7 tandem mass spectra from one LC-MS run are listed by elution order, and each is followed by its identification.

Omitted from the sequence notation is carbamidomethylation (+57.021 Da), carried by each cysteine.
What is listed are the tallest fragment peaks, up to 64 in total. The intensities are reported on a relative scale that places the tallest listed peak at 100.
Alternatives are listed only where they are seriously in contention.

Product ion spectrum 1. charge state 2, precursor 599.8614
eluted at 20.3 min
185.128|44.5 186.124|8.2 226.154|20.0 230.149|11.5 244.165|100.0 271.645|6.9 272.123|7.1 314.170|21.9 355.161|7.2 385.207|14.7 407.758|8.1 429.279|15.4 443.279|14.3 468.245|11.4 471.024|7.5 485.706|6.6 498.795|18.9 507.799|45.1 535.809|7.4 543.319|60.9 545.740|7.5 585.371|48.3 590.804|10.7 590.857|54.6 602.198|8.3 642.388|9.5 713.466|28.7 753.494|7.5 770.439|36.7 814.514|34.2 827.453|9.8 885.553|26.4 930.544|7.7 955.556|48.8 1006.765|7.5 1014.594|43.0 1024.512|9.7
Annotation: y2+ +PK (244.165) | y4+ +GK (429.279) | y6+ +GV (585.371) | y7+ +K (713.466) | y8+ +T (814.514) | y8++ (407.758) | y9+ +A (885.553) | y9++ (443.279) | y10+ +E (1014.594) | y10++ (507.799) | y11++ +A (543.319) | b2+ +IA (185.128) | b3+ +E (314.170) | b4+ +A (385.207) | b8+ (770.439) | b9+ +G (827.453) | b10+ +K (955.556) | y2-H2O+ (226.154) | y10-H2O++ (498.795) | b5-H2O+ (468.245) | parent-H2O++ (590.857) | internal KG (186.124) | internal TK (230.149) | internal AEA (272.123)
Candidate peptides:
  IAEATKGVGKPK - very high

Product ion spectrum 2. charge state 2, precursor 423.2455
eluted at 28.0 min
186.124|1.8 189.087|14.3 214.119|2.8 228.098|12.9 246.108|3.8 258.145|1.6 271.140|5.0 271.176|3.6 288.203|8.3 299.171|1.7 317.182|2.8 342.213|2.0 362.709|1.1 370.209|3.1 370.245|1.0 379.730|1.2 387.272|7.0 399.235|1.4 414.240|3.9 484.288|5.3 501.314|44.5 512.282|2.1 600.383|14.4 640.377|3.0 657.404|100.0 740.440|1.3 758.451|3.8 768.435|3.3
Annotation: y2+ +LR (288.203) | y3+ +V (387.272) | y4+ +N (501.314) | y5+ +V (600.383) | y6+ +G (657.404) | y7+ +T (758.451) | y7++ (379.730) | b2+ +ST (189.087) | b3+ +G (246.108) | y2-NH3+ (271.176) | y3-NH3+ (370.245) | y4-NH3+ (484.288) | y6-NH3+ (640.377) | y7-H2O+ (740.440) | b3-H2O+ (228.098) | parent-H2O++ (414.240) | internal VN-CO (186.124) | internal VN (214.119) | internal TGV (258.145) | internal GVN (271.140) | internal GVNV (370.209)
Candidate peptides:
  STGVNVLR - very high

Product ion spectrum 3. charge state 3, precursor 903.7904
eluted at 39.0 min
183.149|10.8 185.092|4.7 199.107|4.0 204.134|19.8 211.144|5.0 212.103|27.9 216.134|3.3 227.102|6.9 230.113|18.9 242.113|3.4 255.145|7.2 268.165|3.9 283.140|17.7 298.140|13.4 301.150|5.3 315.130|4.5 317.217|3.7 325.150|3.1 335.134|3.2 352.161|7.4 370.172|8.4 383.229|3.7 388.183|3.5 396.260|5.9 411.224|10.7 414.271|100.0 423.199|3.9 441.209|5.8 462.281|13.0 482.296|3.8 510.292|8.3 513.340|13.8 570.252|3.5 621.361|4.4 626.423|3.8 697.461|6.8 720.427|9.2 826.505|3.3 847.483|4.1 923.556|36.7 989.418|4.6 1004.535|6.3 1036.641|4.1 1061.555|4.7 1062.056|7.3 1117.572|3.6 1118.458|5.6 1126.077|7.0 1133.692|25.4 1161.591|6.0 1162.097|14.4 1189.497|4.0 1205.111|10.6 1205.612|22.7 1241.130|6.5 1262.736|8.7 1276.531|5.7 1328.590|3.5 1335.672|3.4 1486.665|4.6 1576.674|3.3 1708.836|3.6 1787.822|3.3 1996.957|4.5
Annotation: y2+ +GK (204.134) | y3+ +L (317.217) | y4+ +P (414.271) | y5+ +V (513.340) | y6+ +I (626.423) | y7+ +A (697.461) | y8+ +E (826.505) | y9+ +P (923.556) | y9++ (462.281) | y10+ +L (1036.641) | y11+ +P (1133.692) | y12+ +E (1262.736) | y19++ (1004.535) | y20++ +N (1061.555) | y21++ +E (1126.077) | y22++ +A (1161.591) | y23++ +S (1205.111) | b3+ +GAT (230.113) | b4+ +A (301.150) | b5+ +S (388.183) | b16+ (1576.674) | y4-H2O+ (396.260) | y21-NH3++ (1117.572) | b3-H2O+ (212.103) | b4-H2O+ (283.140) | b5-H2O+ (370.172) | b6-H2O+ (441.209) | b7-H2O+ (570.252) | internal PL-CO (183.149) | internal EP-CO (199.107) | internal PL (211.144) | internal SK (216.134) | internal EP (227.102) | internal PLG (268.165) | internal PEA (298.140) | internal AEN (315.130) | internal LPEA (411.224) | internal PEAIV (510.292) | internal PLPEAI (621.361) | y20++ isotope (1062.056) | y22++ isotope (1162.097) | y23++ isotope (1205.612)
Candidate peptides:
  GATASAENAEDSQSKEPLPEAIVPLGK - very high

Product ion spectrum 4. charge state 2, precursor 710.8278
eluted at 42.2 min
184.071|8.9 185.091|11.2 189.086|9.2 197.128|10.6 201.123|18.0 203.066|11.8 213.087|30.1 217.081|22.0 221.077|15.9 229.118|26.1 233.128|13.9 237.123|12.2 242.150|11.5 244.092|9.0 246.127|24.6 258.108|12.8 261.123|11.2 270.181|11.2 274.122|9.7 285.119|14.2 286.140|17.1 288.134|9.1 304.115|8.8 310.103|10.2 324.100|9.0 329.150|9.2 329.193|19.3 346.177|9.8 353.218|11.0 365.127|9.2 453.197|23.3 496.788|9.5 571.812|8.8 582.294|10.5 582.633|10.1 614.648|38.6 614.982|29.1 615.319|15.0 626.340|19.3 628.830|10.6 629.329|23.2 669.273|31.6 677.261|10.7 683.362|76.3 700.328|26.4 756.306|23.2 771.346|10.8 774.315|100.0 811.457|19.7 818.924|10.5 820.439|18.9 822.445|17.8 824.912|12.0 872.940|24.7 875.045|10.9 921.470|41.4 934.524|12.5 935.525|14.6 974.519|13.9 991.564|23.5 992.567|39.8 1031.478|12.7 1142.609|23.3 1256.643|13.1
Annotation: y2+ +DS (221.077) | y6+ (677.261) | y7+ +P (774.315) | b3+ +VGI (270.181) | y2-H2O+ (203.066) | y3-H2O+ (304.115) | y7-H2O+ (756.306) | b6-H2O+ (629.329)
Candidate peptides:
  VGIFTEPPEETDS - high
Likely co-fragmented peptide: WTPPYIDNPAYKGPWAPR/3 at m/z 710.36, with b2+ (288.134) | y5+ (626.340) | y6+ (683.362) | y7+ (811.457) | y8+ (974.519) | y10+ (1142.609)

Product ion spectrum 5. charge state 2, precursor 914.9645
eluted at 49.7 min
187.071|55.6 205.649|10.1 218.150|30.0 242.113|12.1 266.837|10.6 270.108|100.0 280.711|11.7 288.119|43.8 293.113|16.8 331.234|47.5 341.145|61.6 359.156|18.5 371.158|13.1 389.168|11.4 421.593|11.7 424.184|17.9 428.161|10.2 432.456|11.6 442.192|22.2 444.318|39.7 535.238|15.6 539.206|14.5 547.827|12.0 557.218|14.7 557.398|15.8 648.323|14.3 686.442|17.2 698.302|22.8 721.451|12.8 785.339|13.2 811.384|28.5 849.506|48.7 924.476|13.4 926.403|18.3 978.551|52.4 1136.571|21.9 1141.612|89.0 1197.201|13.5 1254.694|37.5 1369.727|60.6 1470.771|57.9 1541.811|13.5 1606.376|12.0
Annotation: y2+ +AK (218.150) | y3+ +L (331.234) | y4+ +I (444.318) | y5+ +L (557.398) | y6+ +E (686.442) | y7+ +Y (849.506) | y8+ +E (978.551) | y9+ +Y (1141.612) | y10+ +L (1254.694) | y11+ +D (1369.727) | y12+ +T (1470.771) | y13+ +A (1541.811) | b2+ +DA (187.071) | b3+ +T (288.119) | b4+ +A (359.156) | b3-H2O+ (270.108) | b4-H2O+ (341.145) | b5-H2O+ (442.192) | b6-H2O+ (557.218) | internal YE (293.113) | internal TATD (389.168) | internal EYEL (535.238)
Candidate peptides:
  DATATDLYEYELILAK - very high

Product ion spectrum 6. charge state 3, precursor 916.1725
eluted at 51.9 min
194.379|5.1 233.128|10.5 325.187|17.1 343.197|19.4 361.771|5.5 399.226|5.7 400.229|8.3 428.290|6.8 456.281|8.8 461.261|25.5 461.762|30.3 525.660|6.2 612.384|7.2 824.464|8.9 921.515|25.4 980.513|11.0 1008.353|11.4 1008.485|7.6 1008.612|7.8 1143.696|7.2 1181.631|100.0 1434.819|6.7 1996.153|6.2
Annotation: y4+ (400.229) | y6+ +VL (612.384) | y8+ +PD (824.464) | y9+ +P (921.515) | y9++ (461.261) | b3+ +LTQ (343.197) | b4+ +L (456.281) | b11+ (1181.631) | b3-H2O+ (325.187) | internal PSLT (399.226)
Candidate peptides:
  LTQLPSLTPTEVATLPYPPDVLPGAR - high

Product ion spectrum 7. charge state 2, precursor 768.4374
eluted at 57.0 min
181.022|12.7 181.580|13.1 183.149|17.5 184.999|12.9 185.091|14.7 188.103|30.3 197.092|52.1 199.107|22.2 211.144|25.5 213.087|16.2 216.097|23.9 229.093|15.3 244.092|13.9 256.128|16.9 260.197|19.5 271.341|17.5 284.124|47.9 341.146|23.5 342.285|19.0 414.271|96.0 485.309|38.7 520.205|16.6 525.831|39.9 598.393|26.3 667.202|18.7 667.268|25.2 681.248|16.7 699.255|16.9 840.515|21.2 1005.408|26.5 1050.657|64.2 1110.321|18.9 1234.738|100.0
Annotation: y4+ (414.271) | y5+ +A (485.309) | y6+ +L (598.393) | y8+ +EI (840.515) | y10+ +PL (1050.657) | y10++ (525.831) | y12+ +PS (1234.738) | b2-H2O+ (197.092) | b3-H2O+ (284.124) | internal PL-CO (183.149) | internal SP (185.091) | internal PL (211.144)
Candidate peptides:
  (+42.01)-ATSPSPLEILAPLGK - high

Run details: This sample is of Thermochaetoides thermophila origin. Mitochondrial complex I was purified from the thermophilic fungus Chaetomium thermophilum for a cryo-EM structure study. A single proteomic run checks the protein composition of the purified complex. Conditions of this sample: material: purified mitochondrial complex I. Digestion of the proteins employed trypsin. MS instrument: Orbitrap Fusion Lumos | fragmentation: HCD.